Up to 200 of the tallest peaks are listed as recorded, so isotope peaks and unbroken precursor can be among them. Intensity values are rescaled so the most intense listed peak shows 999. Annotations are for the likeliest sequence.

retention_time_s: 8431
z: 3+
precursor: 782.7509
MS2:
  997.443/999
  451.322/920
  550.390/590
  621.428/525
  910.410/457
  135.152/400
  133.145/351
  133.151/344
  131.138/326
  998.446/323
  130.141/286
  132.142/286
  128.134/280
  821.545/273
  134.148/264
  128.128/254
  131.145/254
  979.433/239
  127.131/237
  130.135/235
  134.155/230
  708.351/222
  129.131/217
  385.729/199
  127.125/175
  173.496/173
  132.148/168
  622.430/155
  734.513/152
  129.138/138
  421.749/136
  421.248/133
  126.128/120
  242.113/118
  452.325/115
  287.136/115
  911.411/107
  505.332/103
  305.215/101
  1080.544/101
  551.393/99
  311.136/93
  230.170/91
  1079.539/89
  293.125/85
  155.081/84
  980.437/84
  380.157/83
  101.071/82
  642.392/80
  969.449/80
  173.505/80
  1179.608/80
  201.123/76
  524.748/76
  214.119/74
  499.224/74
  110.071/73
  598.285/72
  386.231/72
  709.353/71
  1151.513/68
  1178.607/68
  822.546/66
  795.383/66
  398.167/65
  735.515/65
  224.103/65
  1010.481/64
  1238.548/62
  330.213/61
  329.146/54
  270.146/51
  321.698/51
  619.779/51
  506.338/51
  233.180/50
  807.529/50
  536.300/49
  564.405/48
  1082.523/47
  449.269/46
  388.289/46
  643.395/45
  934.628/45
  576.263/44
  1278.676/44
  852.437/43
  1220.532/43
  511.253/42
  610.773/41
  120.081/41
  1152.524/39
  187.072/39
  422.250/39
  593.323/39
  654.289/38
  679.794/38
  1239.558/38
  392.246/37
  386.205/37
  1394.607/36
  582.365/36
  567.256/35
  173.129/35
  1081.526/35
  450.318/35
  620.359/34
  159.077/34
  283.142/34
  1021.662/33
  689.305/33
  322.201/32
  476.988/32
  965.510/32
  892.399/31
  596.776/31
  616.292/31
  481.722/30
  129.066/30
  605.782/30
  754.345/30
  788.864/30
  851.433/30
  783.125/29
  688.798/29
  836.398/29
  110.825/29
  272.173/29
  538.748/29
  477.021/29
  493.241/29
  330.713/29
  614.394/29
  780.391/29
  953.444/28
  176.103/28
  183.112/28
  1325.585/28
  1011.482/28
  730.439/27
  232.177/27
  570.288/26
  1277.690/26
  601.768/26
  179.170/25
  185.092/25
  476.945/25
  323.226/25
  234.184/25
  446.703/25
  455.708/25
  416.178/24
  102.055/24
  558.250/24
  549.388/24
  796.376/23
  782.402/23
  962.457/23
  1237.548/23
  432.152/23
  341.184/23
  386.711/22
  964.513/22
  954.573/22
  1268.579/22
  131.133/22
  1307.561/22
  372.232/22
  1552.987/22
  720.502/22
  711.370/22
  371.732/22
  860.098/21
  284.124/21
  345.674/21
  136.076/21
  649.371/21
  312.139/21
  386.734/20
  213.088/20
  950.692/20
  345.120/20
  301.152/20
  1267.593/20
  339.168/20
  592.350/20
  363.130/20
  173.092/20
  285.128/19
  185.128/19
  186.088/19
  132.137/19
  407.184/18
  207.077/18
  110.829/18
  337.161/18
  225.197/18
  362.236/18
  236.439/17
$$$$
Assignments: 451.322 y1 +K[TMTpro] | 550.390 y2 +V | 621.428 y3 +A | 734.513 y4 +L | 821.545 y5 +S | 934.628 y6 +L | 1021.662 y7 +S | 362.236 b1 +[TMTpro]-G | 449.269 b2 +S | 536.300 b3 +S | 593.323 b4 +G | 708.351 b5 +D | 795.383 b6 +S | 910.410 b7 +D | 997.443 b8 +S | 1151.513 b10 +PG | 1238.548 b11 +S | 1325.585 b12 +S | 892.399 b7-H2O | 979.433 b8-H2O | 1220.532 b11-H2O | 1307.561 b12-H2O | 1394.607 b13-H2O | 969.449 a8 | 155.081 PG internal | 173.129 SL-CO internal | 183.112 SL-H2O internal | 185.092 SP internal | 185.128 LA internal | 201.123 SL internal | 224.103 SPG-H2O internal | 242.113 SPG internal | 329.146 SPGS internal | 416.178 PGSSS internal | 305.215 intact tag | 126.128 reporter ion | 127.125 reporter ion | 127.131 reporter ion | 128.128 reporter ion | 128.134 reporter ion | 129.131 reporter ion | 129.138 reporter ion | 130.135 reporter ion | 130.141 reporter ion | 131.133 reporter ion | 131.138 reporter ion | 131.145 reporter ion | 132.137 reporter ion | 132.142 reporter ion | 132.148 reporter ion | 133.145 reporter ion | 133.151 reporter ion | 134.148 reporter ion | 134.155 reporter ion | 135.152 reporter ion | 452.325 y1 M+1 | 551.393 y2 M+1 | 622.430 y3 M+1 | 709.353 b5 M+1 | 735.515 y4 M+1 | 822.546 y5 M+1 | 911.411 b7 M+1 | 980.437 b8-H2O M+1 | 998.446 b8 M+1 | 1152.524 b10 M+1 | 1239.558 b11 M+1
Interpretation: [TMTpro]-GSSGDSDSPGSSSLSLAVK[TMTpro] (near certain)
Mods: a TMTpro tag on the N-terminus and a TMTpro tag on K19
Elemental formula: C85[13C]14H166N22[15N]4O38
Organism: Mus musculus
Observed mass: 2345.231 Da
Residues the ladder does not order: P9-G10

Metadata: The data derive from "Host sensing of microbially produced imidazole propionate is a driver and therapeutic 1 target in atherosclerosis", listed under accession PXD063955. Sample from Mus musculus. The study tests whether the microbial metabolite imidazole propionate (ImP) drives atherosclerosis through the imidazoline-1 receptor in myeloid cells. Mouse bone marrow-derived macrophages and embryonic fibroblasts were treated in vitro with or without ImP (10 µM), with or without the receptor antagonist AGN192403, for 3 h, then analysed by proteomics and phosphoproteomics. Protease: trypsin. Measured on Orbitrap Fusion (HCD).